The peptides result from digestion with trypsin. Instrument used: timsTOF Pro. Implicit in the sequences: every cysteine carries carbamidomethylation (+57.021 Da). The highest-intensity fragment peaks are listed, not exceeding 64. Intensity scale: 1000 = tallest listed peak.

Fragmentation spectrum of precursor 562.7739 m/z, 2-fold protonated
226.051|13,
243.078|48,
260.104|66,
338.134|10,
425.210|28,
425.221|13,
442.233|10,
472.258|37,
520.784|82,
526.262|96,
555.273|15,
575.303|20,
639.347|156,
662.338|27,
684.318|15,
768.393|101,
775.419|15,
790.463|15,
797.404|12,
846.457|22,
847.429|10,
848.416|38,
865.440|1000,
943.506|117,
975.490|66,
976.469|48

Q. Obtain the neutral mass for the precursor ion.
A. The expression (m/z − 1.00728) × 2 evaluates to 1123.533 Da.

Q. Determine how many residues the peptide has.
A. Peptide length = 9 residues.

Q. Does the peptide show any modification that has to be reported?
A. The answer is no.

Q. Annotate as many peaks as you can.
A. 243.078 b2-NH3 | 260.104 b2 | 425.210 y3 | 526.262 y4 | 639.347 y5 | 768.393 y6 | 847.429 y7-H2O | 848.416 y7-NH3 | 865.440 y7 | 975.490 y8-H2O | 976.469 y8-NH3

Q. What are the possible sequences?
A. MQPEITSYR [99%]